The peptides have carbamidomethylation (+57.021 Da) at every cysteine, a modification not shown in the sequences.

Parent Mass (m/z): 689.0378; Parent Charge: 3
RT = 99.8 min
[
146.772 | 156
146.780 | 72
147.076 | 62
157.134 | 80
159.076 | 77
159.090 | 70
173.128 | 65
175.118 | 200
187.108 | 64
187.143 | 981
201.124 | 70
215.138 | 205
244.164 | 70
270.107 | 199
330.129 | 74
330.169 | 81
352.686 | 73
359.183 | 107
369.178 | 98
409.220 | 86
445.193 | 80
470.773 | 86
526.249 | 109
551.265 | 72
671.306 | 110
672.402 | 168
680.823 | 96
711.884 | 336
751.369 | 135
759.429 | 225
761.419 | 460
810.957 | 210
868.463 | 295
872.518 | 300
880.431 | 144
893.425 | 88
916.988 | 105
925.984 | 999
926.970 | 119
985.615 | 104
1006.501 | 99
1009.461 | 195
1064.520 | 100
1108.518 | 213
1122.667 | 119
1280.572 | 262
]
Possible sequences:
* TLDDVVGQDHLLSPSSLLR - near certain
PTMs: none
Chemical formula: C89H149N25O31
Mass error: +3.1 ppm
Share of listed intensity explained: 66%
Bond coverage: 11 of 18
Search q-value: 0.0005
Measured neutral mass: 2064.092 Da
Order taken from the database: T1-L2, G7-D9, P14-L18
Matched peaks:
- y1+, 175.118
- y6+, 672.402
- y7+, 759.429
- y8+, 872.518
- y9+, 985.615
- y10+, 1122.667
- y13++, 711.884
- y14++, 761.419
- y15++, 810.957
- y16++, 868.463
- y17++, 925.984
- b2+, 215.138
- b3+, 330.169
- b4+, 445.193
- y17-H2O++, 916.988
- b5-H2O+, 526.249
- b17-H2O++, 880.431
- a2+, 187.143
- LS-CO internal, 173.128
- LS internal, 201.124
- DDV internal, 330.129

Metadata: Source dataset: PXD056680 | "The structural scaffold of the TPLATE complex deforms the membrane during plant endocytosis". The sample was obtained from Arabidopsis thaliana. The study determines the structure and flexibility of the plant TPLATE endocytic complex by integrative structural approaches including crosslinking mass spectrometry. The digest was prepared with trypsin.